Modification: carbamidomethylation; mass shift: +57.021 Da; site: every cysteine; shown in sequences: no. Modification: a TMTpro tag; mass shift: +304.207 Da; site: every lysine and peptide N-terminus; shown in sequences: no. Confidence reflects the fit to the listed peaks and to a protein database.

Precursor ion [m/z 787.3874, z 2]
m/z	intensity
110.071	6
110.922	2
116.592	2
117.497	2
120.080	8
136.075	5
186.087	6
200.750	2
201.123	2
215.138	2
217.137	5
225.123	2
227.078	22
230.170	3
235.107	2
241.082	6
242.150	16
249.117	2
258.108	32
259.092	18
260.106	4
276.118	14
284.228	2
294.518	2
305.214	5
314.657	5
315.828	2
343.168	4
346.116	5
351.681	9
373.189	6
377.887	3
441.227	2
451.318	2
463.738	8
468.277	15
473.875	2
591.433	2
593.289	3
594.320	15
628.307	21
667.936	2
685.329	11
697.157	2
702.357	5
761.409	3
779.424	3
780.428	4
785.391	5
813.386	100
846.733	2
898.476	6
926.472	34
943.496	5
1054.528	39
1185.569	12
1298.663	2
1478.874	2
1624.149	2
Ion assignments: 136.08 = imm(Y); 186.09 = int(GQ); 242.15 = int(QL); 258.11 = y2-H2O; 259.09 = y2-NH3; 260.11 = int(QM); 276.12 = y2; 305.21 = whole tag; 346.12 = int(CGQ); 373.19 = int(LQM); 468.28 = b1; 628.31 = b2; 685.33 = b3; 785.39 = a4; 813.39 = b4; 898.48 = a5; 926.47 = b5; 1054.53 = b6; 1185.57 = b7; 1298.66 = b8
Top hit: YCGQLQMIQE (confidence 0.99)
Calculated monoisotopic mass: 1572.7601 Da
Mass error: +0.1 ppm
Backbone bonds with an ion: 8 of 9
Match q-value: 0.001
Species: Homo sapiens
Measured neutral mass: 1572.760 Da
Residues whose order the peaks leave open: Q9-E10

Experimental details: Sample organism: Rattus norvegicus. Photo-proximity labeling with antibody-conjugated flavin photocatalysts was used in live primary rat neurons to biotinylate and recover proteins near the GluA1 subunit of AMPA receptors. Enriched proteins were quantified by TMT multiplexed proteomics to find interactors, leading to a calcium sensor involved in homeostatic plasticity. The sample: material: primary neurons. The peptides come from proteins digested with trypsin. The data come from Orbitrap Exploris 480. The software merged each recognised isotope cluster into one peak at charge 1.